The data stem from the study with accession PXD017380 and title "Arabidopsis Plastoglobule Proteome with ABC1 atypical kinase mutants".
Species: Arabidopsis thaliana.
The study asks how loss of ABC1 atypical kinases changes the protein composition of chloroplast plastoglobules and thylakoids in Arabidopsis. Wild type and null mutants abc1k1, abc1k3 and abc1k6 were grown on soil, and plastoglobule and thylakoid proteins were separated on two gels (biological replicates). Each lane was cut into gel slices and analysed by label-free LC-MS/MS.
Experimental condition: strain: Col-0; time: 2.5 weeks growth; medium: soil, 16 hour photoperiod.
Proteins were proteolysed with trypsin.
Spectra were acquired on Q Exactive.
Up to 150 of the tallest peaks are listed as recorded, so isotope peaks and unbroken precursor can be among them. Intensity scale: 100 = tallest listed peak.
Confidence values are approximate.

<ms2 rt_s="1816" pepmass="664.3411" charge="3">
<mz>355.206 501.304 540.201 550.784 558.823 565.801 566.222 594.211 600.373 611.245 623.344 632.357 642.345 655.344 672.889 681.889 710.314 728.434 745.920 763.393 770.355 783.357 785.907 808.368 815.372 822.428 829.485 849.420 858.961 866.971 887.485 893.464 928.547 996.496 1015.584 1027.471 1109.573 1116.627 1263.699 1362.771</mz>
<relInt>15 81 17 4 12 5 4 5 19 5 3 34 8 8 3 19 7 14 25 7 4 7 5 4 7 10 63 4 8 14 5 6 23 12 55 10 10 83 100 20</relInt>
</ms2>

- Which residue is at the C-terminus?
  Residue: lysine (K).

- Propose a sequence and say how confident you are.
  EEAGNGAVFTSVTQVPEKK, probability 0.99

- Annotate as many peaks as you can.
  501.304: y4 | 540.201: b6-H2O | 558.823: y10++ | 600.373: y5 | 611.245: b7-H2O | 623.344: y11-H2O++ | 632.357: y11++ | 672.889: y12-H2O++ | 681.889: y12++ | 710.314: b8-H2O | 728.434: y6 | 745.920: y14++ | 829.485: y7 | 866.971: y17++ | 928.547: y8 | 1015.584: y9 | 1116.627: y10 | 1263.699: y11 | 1362.771: y12

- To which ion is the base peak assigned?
  m/z 1263.699 is due to y11, that is, the last 11 residues (FTSVTQVPEKK), charge 1+.

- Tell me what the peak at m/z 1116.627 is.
  m/z 1116.627 is due to y10, that is, the last 10 residues (TSVTQVPEKK), charge 1+.

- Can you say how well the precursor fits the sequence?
  Calculation gives m/z 664.3409, hence an error of +0.4 ppm.

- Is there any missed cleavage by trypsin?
  Missed cleavage count: 1; located after K18.